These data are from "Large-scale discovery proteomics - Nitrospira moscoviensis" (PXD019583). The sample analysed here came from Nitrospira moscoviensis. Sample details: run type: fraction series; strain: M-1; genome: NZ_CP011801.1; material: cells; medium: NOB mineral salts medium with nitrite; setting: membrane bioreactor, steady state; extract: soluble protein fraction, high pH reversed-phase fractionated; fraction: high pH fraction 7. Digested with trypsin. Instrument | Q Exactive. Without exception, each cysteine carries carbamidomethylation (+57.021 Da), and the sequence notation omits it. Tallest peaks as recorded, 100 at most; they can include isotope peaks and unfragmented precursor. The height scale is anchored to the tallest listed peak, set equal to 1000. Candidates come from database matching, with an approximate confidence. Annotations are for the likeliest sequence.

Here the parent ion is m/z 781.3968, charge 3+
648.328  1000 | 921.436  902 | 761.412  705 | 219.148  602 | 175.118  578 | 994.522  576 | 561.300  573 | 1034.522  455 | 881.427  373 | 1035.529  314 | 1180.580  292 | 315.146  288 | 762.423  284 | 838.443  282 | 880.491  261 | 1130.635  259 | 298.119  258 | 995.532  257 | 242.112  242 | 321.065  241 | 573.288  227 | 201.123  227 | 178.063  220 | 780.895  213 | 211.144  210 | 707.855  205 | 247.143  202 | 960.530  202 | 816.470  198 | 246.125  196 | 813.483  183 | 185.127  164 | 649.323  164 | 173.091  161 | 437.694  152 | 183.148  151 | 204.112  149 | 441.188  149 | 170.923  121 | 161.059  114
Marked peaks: y(1) = 175.118, y(5) = 561.300, y(6) = 648.328, y(7) = 761.412, y(8) = 921.436, y(9) = 1034.522, b(2) = 173.091, b(8) = 881.427, b(9) = 994.522, b(10) = 1180.580, y(10)-NH3²⁺ = 573.288, b(3)-H2O = 242.112, int SL = 201.123, int WQ = 315.146, b(9) isotope = 995.532, y(9) isotope = 1035.529
Proposed peptide: ATSLEEHLLWQLCLSGLSER
Match probability: 0.99
Modifications: only the fixed ones
Formula: C102H164N28O33S
Monoisotopic mass: 2341.1736 Da
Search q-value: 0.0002
Protein match: RNA polymerase, sigma-54 (Sigma N) factor (rpoN, A0A0K2G9L8)
Location: 131-150
Taxon: Nitrospira moscoviensis
Neutral mass: 2341.169 Da
Order taken from the database: A1-T2, S3-L8, G16-E19